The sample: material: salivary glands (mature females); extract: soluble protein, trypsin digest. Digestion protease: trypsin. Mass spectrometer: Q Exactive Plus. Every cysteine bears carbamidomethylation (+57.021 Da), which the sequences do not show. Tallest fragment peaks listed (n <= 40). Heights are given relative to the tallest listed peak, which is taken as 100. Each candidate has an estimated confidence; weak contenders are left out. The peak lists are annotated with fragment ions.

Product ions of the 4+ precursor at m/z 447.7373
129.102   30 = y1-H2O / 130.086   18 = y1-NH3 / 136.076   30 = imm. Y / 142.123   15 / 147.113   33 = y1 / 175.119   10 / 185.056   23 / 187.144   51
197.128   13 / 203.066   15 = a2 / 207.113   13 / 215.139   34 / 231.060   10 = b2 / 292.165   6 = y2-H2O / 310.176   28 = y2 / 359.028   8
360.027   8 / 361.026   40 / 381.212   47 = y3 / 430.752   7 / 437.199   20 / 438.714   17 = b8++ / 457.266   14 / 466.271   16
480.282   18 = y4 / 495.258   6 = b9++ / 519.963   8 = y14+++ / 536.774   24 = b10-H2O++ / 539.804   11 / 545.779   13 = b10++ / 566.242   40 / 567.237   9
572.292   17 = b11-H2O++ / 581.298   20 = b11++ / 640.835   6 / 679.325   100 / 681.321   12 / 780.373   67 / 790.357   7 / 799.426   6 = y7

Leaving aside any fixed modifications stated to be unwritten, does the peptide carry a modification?
No, none to report.

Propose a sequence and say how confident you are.
DDPSKPVHLTAFVAYK
Estimated probability: 0.99

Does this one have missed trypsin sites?
Zero.